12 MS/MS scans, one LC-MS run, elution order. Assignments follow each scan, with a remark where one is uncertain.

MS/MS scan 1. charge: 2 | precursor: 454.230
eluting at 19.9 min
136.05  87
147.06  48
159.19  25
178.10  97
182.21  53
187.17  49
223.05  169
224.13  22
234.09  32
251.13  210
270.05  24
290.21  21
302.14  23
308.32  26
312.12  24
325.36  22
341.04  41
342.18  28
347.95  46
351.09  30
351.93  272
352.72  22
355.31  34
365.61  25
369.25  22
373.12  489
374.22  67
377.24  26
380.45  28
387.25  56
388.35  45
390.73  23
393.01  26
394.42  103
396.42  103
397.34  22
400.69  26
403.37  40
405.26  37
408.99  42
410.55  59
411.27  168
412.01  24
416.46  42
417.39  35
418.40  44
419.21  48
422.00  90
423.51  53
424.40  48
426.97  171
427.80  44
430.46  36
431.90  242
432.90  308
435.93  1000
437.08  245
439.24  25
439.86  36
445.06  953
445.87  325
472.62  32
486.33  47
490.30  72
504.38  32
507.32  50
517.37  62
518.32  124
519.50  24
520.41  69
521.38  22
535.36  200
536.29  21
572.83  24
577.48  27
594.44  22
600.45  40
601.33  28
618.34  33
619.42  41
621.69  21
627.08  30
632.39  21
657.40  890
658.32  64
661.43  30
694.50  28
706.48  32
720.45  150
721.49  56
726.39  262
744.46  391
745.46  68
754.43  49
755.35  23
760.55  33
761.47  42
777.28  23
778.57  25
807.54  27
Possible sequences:
1) YSGNIPEK 0.95
PTMs: none
Calculated mass: 906.4447 Da
Intensity explained: 44%
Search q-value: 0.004
Species: Bacillus subtilis
Fragment matches: 147.06 -> y1; 373.12 -> y3; 486.33 -> y4; 600.45 -> y5; 657.40 -> y6; 744.46 -> y7; 251.13 -> b2; 422.00 -> b4; 535.36 -> b5; 632.39 -> b6; 761.47 -> b7; 726.39 -> y7-18; 290.21 -> b3-18; 517.37 -> b5-18; 518.32 -> b5-17; 223.05 -> a2; 445.06 -> p-18(2+); 374.22 -> y3 13C; 519.50 -> b5-17 13C; 536.29 -> b5 13C; 658.32 -> y6 13C; 745.46 -> y7 13C

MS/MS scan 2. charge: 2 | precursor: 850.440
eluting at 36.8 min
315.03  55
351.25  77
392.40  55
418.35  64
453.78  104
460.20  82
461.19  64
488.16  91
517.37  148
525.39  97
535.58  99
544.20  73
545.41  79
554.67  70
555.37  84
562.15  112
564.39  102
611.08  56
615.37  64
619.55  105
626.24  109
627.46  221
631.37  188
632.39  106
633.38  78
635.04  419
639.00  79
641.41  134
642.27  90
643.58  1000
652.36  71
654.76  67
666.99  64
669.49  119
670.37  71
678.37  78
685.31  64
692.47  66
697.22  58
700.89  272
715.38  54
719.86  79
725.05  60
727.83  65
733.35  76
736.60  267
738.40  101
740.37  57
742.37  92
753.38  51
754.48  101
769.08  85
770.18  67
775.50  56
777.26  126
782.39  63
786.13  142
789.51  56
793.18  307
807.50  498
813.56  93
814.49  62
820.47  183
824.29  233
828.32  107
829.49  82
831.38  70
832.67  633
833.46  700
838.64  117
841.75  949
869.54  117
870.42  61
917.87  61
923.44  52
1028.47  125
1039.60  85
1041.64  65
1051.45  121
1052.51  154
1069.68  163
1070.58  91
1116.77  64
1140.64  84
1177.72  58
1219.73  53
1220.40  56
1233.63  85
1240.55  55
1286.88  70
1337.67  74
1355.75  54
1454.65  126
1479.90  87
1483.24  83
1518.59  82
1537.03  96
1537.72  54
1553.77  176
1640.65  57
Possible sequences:
1) EVADQGRISINGNQAK 0.98
PTMs: none
Calculated mass: 1698.8649 Da
Intensity explained: 32%
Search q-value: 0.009
Species: Bacillus subtilis
Fragment matches: 460.20 -> y4; 517.37 -> y5; 631.37 -> y6; 643.58 -> y12(2+); 700.89 -> y13(2+); 736.60 -> y14(2+); 786.13 -> y15(2+); 869.54 -> b8; 1069.68 -> b10; 535.58 -> b10(2+); 1553.77 -> b15; 813.56 -> y8-18; 1140.64 -> y11-17; 525.39 -> b5-18; 738.40 -> b7-18; 1337.67 -> b13-17; 1041.64 -> a10; 841.75 -> p-18(2+); 870.42 -> b8 13C; 1070.58 -> b10 13C

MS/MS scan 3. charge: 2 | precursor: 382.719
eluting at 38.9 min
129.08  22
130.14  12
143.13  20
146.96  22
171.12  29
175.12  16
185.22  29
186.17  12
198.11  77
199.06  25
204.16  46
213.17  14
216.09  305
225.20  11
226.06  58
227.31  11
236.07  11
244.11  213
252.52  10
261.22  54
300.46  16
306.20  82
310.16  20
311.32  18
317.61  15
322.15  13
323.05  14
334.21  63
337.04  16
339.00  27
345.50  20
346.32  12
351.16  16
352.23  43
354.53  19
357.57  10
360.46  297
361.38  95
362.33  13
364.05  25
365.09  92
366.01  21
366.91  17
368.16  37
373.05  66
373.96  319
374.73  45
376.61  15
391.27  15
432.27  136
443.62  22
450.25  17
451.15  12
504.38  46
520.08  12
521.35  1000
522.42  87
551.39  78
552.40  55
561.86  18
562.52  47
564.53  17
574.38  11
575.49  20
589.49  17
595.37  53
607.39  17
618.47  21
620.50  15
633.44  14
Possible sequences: not identified

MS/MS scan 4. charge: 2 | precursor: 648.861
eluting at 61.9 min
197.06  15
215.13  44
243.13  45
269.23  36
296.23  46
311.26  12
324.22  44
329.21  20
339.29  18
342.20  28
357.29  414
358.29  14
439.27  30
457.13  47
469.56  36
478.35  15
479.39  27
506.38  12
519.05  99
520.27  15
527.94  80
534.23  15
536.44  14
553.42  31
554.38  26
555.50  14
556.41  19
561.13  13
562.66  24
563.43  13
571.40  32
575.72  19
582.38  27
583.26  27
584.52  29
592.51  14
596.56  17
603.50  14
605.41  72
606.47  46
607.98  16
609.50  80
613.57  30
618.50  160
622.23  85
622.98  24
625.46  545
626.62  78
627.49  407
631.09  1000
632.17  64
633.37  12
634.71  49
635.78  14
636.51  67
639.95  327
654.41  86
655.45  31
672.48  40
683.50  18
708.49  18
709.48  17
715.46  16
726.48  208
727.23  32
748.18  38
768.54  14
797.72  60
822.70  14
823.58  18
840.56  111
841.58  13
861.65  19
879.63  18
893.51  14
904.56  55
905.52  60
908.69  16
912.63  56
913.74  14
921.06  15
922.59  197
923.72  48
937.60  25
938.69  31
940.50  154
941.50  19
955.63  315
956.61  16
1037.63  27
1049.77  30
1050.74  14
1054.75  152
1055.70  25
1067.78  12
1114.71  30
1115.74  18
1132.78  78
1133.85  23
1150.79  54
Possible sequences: unknown

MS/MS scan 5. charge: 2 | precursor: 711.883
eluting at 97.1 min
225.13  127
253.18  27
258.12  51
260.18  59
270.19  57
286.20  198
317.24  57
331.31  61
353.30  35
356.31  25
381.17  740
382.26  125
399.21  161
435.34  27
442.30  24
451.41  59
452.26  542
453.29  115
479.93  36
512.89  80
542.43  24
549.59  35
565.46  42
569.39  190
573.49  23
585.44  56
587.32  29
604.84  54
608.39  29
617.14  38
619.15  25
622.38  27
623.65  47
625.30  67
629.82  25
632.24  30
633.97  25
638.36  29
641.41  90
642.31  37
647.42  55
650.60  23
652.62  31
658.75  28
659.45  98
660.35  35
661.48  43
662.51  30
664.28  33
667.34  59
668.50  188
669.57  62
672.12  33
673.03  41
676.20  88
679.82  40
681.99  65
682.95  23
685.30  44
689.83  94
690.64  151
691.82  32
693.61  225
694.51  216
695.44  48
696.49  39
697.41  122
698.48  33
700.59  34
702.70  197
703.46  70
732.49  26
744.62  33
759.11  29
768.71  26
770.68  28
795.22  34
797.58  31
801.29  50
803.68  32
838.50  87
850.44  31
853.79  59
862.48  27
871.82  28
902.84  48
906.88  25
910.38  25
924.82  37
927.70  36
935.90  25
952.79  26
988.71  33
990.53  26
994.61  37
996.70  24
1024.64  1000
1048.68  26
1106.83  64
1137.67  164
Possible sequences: not identified

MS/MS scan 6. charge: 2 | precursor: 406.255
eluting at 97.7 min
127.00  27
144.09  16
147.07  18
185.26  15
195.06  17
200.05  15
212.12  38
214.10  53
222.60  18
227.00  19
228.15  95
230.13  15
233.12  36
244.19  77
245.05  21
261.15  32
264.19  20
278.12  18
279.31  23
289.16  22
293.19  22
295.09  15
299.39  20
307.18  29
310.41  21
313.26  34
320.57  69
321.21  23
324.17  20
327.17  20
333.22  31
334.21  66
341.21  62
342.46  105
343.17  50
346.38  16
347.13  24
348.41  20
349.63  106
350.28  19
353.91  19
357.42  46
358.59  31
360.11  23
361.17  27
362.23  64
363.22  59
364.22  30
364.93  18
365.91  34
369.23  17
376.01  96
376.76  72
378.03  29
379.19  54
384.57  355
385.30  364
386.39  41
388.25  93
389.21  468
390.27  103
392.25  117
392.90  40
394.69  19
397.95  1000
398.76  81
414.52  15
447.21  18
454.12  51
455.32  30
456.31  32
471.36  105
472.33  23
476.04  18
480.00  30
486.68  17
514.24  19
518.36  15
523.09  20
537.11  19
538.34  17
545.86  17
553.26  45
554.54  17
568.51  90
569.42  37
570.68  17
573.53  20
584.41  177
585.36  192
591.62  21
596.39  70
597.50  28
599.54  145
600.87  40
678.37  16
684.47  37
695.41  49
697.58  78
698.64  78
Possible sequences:
1) GVAILNPK 0.45
Fragment matches: 244.19 -> y2; 471.36 -> y4; 584.41 -> y5; 228.15 -> b3; 568.51 -> b6; 472.33 -> y4 13C; 569.42 -> b6 13C

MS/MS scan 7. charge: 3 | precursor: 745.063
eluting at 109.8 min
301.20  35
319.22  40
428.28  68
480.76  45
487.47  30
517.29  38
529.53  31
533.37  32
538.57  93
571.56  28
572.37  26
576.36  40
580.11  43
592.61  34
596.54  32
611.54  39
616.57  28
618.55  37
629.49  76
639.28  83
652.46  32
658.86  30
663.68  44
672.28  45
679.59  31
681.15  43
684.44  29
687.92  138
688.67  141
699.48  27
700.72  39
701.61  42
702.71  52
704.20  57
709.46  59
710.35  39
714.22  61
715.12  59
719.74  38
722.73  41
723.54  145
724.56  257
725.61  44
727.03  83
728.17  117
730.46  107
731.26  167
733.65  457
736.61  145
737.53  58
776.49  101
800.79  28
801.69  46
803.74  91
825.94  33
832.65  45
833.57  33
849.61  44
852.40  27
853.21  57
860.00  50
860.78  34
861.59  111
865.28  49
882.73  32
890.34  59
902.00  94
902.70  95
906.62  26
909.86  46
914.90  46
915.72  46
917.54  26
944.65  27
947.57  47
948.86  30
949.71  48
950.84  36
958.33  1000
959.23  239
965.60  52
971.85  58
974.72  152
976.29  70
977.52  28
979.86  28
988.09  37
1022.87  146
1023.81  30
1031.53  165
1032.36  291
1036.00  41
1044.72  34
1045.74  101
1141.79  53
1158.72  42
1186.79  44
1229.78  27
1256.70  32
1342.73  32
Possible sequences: none found

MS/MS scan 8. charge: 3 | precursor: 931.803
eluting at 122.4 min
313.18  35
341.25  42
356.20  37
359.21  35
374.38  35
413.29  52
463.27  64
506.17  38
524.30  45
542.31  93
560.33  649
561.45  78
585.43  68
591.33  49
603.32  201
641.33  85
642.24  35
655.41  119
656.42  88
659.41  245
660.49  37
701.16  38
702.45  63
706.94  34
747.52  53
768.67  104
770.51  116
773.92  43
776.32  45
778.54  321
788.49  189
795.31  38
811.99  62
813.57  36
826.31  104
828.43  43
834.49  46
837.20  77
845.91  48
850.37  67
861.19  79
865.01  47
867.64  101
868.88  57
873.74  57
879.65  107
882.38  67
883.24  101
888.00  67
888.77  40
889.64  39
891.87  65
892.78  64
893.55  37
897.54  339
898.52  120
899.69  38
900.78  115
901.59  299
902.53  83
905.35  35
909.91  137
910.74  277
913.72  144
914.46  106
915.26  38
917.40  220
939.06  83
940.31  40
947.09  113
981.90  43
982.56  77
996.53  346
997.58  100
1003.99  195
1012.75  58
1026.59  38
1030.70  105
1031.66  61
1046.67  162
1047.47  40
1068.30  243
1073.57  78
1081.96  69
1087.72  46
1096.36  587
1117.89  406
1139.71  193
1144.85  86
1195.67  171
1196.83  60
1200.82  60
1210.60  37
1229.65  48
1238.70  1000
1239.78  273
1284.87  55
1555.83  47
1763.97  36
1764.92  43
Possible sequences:
1) VNVTDESGVEIKFEYDTKTNTLYK 0.70
Fragment matches: 524.30 -> y4; 867.64 -> y7; 542.31 -> y9(2+); 826.31 -> y13(2+); 1763.97 -> y14; 882.38 -> y14(2+); 947.09 -> y15(2+); 996.53 -> y16(2+); 1068.30 -> y18(2+); 313.18 -> b3; 901.59 -> b9; 1030.70 -> b10; 913.72 -> b16(2+); 1229.65 -> y10-17; 641.33 -> b6-17; 642.24 -> b6-17 13C; 902.53 -> b9 13C; 1031.66 -> b10 13C; 1764.92 -> y14 13C

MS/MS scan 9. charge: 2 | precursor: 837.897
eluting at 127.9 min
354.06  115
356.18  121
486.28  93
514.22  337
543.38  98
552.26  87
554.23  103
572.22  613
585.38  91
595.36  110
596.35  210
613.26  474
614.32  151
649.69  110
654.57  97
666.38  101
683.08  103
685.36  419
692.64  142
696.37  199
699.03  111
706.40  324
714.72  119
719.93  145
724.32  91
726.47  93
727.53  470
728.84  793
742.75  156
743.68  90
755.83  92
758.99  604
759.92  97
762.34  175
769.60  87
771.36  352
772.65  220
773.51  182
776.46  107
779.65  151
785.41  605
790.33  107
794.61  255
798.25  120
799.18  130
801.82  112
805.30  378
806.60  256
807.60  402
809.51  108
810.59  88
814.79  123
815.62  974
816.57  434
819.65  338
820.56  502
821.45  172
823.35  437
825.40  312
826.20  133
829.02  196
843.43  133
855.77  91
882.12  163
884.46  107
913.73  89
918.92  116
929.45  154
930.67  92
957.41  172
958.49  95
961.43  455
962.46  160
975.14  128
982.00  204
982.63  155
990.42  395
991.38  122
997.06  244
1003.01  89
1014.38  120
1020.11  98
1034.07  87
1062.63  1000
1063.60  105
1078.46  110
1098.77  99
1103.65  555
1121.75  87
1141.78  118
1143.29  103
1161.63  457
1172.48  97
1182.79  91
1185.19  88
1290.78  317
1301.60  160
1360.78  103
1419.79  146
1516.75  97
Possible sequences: none found

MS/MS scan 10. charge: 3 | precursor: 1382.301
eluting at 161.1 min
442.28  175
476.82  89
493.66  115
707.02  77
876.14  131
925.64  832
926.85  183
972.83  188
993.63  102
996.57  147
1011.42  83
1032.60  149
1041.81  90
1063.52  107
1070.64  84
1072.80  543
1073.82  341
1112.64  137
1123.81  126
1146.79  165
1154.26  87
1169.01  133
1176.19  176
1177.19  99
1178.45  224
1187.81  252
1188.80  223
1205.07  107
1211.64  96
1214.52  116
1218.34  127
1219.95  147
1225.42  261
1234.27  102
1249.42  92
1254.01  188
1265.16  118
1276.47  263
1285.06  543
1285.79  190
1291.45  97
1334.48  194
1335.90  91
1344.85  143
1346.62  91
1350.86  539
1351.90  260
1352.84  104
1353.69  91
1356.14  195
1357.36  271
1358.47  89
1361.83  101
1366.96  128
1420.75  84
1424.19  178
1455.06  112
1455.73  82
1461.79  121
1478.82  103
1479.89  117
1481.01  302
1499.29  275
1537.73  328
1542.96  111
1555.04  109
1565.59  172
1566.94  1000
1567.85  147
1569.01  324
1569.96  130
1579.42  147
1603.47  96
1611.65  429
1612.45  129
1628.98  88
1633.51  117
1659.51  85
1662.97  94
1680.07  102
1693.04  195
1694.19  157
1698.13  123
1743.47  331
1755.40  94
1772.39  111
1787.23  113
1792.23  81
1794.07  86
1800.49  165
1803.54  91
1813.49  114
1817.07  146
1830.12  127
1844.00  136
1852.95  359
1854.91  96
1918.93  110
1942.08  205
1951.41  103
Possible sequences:
1) C(cam)DM(ox)VDDEELLELVEM(ox)EVRDLLSEYDFPGDDVPVVK 0.99
PTMs: carbamidomethylation on C1, oxidation on M3 and oxidation on M15
Calculated mass: 4143.8738 Da
Intensity explained: 33%
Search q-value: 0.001
Species: Bacillus subtilis
Fragment matches: 925.64 -> y9; 1072.80 -> y10; 1187.81 -> y11; 1350.86 -> y12; 1479.89 -> y13; 1566.94 -> y14; 1680.07 -> y15; 1146.79 -> y20(2+); 1285.06 -> y22(2+); 1334.48 -> y23(2+); 1478.82 -> b12; 1041.81 -> b17(2+); 1659.51 -> b27(2+); 1662.97 -> y15-17; 1794.07 -> b30-18(2+); 1032.60 -> y18(2+) or b17-18(2+); 1073.82 -> y10 13C; 1188.80 -> y11 13C; 1351.90 -> y12 13C; 1567.85 -> y14 13C

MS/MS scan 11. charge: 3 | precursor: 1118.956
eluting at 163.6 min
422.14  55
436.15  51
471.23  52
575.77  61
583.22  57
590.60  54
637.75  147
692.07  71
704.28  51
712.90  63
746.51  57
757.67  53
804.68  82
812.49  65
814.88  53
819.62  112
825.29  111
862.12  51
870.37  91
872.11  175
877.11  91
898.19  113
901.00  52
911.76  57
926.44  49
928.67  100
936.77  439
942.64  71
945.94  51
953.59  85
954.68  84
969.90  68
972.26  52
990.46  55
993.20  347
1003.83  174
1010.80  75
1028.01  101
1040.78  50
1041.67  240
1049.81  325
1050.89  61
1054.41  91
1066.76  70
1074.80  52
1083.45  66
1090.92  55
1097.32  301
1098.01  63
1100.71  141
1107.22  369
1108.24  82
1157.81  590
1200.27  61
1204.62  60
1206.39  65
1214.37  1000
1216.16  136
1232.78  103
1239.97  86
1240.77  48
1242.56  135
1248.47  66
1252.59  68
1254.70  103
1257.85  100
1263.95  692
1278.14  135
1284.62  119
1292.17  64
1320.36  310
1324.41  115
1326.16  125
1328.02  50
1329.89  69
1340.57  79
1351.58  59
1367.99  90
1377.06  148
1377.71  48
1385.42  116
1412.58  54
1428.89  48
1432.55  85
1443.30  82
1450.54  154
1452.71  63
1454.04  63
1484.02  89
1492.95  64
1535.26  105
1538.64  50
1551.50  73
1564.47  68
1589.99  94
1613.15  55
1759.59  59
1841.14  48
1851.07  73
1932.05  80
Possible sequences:
1) NLDLFLLVITDILENDSLALAIGNEAAKVEK 0.99
PTMs: none
Calculated mass: 3353.8334 Da
Intensity explained: 49%
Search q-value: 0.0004
Species: Bacillus subtilis
Fragment matches: 1242.56 -> y12; 757.67 -> y15(2+); 814.88 -> y16(2+); 872.11 -> y17(2+); 936.77 -> y18(2+); 993.20 -> y19(2+); 1049.81 -> y20(2+); 1107.22 -> y21(2+); 1157.81 -> y22(2+); 1214.37 -> y23(2+); 1263.95 -> y24(2+); 1320.36 -> y25(2+); 1377.06 -> y26(2+); 1450.54 -> y27(2+); 1564.47 -> y29(2+); 928.67 -> b8; 1041.67 -> b9; 1257.85 -> b11; 1484.02 -> b13; 870.37 -> y8-18; 1254.70 -> y24-18(2+); 1367.99 -> y26-18(2+); 812.49 -> b7-17

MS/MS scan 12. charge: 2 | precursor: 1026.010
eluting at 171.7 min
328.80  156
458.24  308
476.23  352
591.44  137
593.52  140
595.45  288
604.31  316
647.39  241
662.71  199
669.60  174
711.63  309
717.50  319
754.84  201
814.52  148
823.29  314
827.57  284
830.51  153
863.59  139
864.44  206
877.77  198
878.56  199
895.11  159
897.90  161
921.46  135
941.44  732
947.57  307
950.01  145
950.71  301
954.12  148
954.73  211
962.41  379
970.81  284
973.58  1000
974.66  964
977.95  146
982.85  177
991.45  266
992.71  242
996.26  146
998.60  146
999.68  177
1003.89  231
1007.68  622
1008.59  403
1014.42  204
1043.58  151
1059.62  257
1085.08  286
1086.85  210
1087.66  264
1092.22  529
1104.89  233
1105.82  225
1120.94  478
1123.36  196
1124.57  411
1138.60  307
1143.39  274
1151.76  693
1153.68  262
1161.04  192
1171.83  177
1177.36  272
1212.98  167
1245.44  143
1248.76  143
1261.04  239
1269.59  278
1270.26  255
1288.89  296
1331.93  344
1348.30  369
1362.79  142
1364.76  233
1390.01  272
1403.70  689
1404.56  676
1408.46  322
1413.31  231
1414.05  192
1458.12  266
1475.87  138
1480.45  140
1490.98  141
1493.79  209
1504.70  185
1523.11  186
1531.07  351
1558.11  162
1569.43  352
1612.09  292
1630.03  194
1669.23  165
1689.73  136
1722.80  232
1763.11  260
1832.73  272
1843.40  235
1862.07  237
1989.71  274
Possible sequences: no reliable match

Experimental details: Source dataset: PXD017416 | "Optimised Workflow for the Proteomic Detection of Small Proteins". The biological material was derived from Bacillus subtilis subsp. subtilis str. 168. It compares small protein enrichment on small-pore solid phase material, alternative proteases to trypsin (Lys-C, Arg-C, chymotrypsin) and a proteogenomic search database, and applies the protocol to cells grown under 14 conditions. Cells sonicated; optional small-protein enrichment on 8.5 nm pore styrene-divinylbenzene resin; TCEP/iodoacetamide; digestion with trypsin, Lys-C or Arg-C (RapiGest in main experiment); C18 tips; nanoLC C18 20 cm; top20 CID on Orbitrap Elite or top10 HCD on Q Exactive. Sample conditions: strain: 168 trp+; material: cells; extract: Lys-C digest; method: LTQ Orbitrap Elite, CID. The digesting enzyme was trypsin. Fragment ions were generated by CID. Fragment m/z values are accurate only to about 0.5.